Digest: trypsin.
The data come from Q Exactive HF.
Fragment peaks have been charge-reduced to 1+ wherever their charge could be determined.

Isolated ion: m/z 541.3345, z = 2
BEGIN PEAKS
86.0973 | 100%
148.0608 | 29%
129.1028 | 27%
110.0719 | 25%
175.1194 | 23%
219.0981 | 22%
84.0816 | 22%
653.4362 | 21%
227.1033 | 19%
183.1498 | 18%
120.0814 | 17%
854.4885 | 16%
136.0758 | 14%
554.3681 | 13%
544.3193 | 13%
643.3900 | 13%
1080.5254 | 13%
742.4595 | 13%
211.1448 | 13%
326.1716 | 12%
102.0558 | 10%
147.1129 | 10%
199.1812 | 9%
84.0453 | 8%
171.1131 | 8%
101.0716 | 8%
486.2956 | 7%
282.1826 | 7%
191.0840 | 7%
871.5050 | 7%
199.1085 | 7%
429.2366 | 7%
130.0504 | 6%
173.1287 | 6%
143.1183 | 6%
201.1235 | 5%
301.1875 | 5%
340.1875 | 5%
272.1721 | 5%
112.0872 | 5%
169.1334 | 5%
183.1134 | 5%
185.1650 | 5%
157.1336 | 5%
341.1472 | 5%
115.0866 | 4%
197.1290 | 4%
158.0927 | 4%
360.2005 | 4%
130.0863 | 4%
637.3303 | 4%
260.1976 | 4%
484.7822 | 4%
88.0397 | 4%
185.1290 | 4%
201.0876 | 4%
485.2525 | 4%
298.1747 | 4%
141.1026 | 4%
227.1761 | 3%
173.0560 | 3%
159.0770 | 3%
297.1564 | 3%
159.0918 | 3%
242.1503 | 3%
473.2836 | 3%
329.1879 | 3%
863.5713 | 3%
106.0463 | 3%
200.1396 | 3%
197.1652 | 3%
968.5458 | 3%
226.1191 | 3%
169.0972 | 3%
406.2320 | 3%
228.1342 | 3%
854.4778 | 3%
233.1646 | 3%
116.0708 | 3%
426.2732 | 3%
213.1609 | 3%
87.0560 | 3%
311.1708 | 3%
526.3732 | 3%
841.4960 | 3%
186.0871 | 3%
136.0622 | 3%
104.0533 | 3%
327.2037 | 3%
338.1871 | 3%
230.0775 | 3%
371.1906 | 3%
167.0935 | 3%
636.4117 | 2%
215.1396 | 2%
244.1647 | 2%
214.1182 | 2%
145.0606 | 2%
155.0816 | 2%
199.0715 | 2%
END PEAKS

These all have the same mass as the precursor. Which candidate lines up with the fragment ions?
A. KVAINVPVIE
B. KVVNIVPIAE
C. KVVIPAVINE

Chosen: B (KVVNIVPIAE). The matched b and y ions number 2 for A, 6 for B and 2 for C.

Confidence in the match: firm, 99%
Peak labels: 84.0453: immonium E-18; 84.0816: immonium K-17; 86.0973: immonium L/I; 87.0560: immonium N; 102.0558: immonium E; 130.0504: y1-18; 148.0608: y1; 201.0876: y2-18; 211.1448: b2-17; 219.0981: y2; 282.1826: int(PIA); 327.2037: int(VNI); 426.2732: int(VVNI); 429.2366: y4; 526.3732: a5; 554.3681: b5; 636.4117: b6-17; 653.4362: b6; 863.5713: b8